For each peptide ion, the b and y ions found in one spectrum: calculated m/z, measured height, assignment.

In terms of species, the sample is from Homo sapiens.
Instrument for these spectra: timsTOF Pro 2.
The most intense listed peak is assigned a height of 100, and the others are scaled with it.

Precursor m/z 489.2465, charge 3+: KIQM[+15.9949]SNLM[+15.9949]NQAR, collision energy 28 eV
Peak: 374.215 / 100 y3
Peak: 718.355 / 96 b6
Peak: 488.258 / 93 y4
Peak: 610.792 / 87 b10^2
Peak: 244.632 / 85 y4^2
Peak: 612.777 / 66 y10^2
Peak: 978.475 / 61 b8
Peak: 604.312 / 56 b5
Peak: 748.377 / 48 y6
Peak: 635.293 / 39 y5
Peak: 831.439 / 22 b7

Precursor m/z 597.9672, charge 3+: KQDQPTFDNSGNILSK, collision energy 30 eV
Peak: 832.452 / 100 y8
Peak: 718.409 / 64 y7
Peak: 646.828 / 62 y12^2
Peak: 574.356 / 49 y5
Peak: 631.377 / 44 y6
Peak: 581.262 / 40 b10^2
Peak: 845.415 / 34 b7
Peak: 416.730 / 31 y8^2
Peak: 960.442 / 28 b8
Peak: 1094.548 / 28 y10
Peak: 947.479 / 27 y9
Peak: 1195.595 / 25 y11
Peak: 500.246 / 16 b4

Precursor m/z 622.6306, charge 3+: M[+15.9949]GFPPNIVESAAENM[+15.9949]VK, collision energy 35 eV
Peak: 660.281 / 100 b6
Peak: 546.238 / 59 b5
Peak: 507.260 / 56 y4
Peak: 352.133 / 51 b3
Peak: 1206.604 / 50 y11
Peak: 497.729 / 49 y9^2
Peak: 778.376 / 49 y7
Peak: 865.408 / 46 y8
Peak: 994.451 / 46 y9
Peak: 636.302 / 43 y5
Peak: 449.185 / 42 b4
Peak: 773.365 / 34 b7
Peak: 872.433 / 34 b8
Peak: 707.339 / 19 y6

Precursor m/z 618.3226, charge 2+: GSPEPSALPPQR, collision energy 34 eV
Peak: 497.283 / 100 y4
Peak: 681.404 / 97 y6
Peak: 610.367 / 90 y5
Peak: 865.489 / 74 y8
Peak: 768.436 / 65 y7

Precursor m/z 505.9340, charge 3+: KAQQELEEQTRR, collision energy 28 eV
Peak: 694.350 / 100 y11^2
Peak: 345.188 / 43 y5^2
Peak: 530.773 / 42 y8^2
Peak: 466.251 / 26 y7^2
Peak: 594.802 / 25 y9^2
Peak: 280.667 / 21 y4^2
Peak: 658.831 / 21 y10^2
Peak: 585.299 / 18 b5
Peak: 671.341 / 13 b11^2
Peak: 560.326 / 12 y4
Peak: 1188.597 / 11 y9
Peak: 931.496 / 11 y7
Peak: 956.468 / 7 b8
Peak: 827.426 / 4 b7
Peak: 698.383 / 2 b6